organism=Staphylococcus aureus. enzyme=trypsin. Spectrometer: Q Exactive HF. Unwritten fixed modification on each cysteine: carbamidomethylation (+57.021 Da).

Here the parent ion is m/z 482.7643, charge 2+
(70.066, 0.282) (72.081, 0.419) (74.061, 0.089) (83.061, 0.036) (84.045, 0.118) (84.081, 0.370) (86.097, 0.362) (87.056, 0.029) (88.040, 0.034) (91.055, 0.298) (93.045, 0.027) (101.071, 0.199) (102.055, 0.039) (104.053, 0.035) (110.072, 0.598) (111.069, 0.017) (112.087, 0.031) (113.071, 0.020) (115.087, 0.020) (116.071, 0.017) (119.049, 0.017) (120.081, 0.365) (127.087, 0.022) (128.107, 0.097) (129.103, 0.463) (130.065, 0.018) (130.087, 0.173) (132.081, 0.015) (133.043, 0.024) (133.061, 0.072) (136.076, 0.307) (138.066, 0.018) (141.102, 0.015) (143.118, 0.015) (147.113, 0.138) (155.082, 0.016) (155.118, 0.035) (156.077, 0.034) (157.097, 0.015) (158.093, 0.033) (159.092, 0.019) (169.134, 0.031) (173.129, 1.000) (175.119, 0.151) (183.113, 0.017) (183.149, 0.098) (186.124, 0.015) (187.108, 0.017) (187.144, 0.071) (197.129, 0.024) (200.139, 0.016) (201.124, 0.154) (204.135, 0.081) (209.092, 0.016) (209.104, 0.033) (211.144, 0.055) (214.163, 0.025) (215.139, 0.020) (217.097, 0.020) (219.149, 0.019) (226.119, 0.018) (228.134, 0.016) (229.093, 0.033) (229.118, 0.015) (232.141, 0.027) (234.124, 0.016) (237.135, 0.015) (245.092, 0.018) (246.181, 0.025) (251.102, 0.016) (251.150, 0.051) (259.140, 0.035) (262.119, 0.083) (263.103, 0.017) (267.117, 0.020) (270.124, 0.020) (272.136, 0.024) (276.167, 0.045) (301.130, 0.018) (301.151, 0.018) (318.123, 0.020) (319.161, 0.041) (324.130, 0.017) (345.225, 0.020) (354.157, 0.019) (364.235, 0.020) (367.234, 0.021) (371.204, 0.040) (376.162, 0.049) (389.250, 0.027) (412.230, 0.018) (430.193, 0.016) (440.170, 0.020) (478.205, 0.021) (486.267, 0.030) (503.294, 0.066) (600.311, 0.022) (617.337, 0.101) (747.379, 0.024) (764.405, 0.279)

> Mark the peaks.
72.081 (immonium V), 74.061 (a1), 86.097 (immonium L/I), 87.056 (immonium N), 112.087 (immonium R-17), 120.081 (immonium F), 158.093 (y1-17), 173.129 (a2), 175.119 (y1), 183.113 (b2-18), 201.124 (b2), 259.140 (y2-17), 276.167 (y2), 376.162 (internal FNN), 389.250 (y3), 486.267 (y4-17), 503.294 (y4), 600.311 (y5-17), 617.337 (y5), 747.379 (y6-17), 764.405 (y6)

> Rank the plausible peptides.
* TVFNNLTR (confidence 99%)